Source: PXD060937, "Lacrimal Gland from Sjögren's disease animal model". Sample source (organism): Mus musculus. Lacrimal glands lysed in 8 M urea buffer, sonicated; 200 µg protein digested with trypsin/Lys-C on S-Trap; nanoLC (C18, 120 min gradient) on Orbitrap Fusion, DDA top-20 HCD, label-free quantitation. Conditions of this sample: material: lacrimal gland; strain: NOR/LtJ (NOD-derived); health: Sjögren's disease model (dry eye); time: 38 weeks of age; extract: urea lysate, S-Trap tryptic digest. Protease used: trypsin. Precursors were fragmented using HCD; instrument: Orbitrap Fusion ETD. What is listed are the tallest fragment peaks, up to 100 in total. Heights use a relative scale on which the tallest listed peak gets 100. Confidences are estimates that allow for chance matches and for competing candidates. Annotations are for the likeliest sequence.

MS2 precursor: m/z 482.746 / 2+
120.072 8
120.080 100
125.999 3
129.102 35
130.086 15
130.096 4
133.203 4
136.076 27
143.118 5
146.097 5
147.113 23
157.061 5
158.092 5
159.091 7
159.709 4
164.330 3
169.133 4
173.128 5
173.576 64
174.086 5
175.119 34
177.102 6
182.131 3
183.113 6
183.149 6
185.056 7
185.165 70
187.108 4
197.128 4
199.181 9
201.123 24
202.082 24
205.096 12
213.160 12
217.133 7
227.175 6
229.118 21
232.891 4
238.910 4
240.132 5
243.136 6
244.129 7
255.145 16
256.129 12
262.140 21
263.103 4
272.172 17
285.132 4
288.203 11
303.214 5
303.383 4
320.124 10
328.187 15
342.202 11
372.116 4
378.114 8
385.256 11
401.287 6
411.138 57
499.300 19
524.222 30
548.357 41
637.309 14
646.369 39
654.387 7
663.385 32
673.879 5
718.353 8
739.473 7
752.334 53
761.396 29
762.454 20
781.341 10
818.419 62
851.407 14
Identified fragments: 185.165 [a2+], 411.138 [y3+], 752.334 [y6+], 129.102 [y1-H2O+], 524.222 [y4+], 147.113 [y1+], 262.140 [y2+], 328.187 [b3+], 130.086 [y1-NH3+], 637.309 [y5+], 851.407 [y7+], 213.160 [b2+], 342.202 [int. DII], 378.114 [int. IC[Methylthio]D], 244.129 [y2-H2O+]
Peptide candidates: {"LVDIIC[Methylthio]DK": 0.99}
Calculated monoisotopic mass: 963.4769 Da
Cleavages seen: 7 of 7
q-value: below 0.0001
Neutral mass: 963.477 Da